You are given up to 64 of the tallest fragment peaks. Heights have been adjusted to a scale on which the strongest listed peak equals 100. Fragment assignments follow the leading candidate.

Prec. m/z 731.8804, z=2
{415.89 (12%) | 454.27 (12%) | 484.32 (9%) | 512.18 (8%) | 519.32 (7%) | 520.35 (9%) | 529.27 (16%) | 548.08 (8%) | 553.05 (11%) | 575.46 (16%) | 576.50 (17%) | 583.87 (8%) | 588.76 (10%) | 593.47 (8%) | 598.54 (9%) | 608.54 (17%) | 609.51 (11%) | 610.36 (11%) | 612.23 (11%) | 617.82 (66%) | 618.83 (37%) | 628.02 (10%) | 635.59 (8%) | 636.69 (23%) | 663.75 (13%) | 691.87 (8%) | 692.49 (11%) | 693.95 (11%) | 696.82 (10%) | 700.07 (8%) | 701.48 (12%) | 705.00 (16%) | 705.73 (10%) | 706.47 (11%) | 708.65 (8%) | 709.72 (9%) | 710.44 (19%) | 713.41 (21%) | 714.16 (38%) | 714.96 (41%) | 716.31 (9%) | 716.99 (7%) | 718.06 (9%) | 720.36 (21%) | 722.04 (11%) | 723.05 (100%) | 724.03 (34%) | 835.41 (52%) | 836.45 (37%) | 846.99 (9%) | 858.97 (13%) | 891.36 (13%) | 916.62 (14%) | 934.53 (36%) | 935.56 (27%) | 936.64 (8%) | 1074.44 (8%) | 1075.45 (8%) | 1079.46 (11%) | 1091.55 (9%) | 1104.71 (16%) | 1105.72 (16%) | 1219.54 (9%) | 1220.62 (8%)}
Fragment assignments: precursor-H2O++ (723.05), y11++ (617.82), y7 (835.41), y8 (934.53), y8 iso1 (935.56), b5 (529.27), y10 (1104.71), b6-H2O or b11++ (610.36), y10++ (553.05), b10 (1091.55), b11 (1219.54), b5-NH3 (512.18), b11 iso1 (1220.62), b10-NH3 (1074.44), y4 (519.32)
Peptide candidates:
#1 NDEGLVTNTFKPK: 0.99
Modified residues: none
Mass error: -0.1 ppm
Bond coverage: 7 of 12
Protein: Ferredoxin--NADP reductase, chloroplastic (KP509_04G111900, A0A8T2V472)
Position in protein: 87-99
Protein's organism: Ceratopteris richardii
Precursor neutral mass: 1461.746 Da
Order not fixed by the main ion series: N1-D2, G4-L5, T7-T9, P12-K13

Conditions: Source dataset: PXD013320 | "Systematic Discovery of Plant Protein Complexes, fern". The sample under study is from Ceratopteris richardii. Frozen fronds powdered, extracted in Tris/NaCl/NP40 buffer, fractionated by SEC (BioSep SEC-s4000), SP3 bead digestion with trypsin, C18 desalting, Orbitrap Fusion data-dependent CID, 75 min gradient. Experimental condition: run type: fraction series; material: frond extract; extract: native extract, size exclusion chromatography. Proteins were subjected to digestion with trypsin. Source instrument: Orbitrap Fusion. Low-resolution MS/MS; allow 0.5 m/z on fragment masses.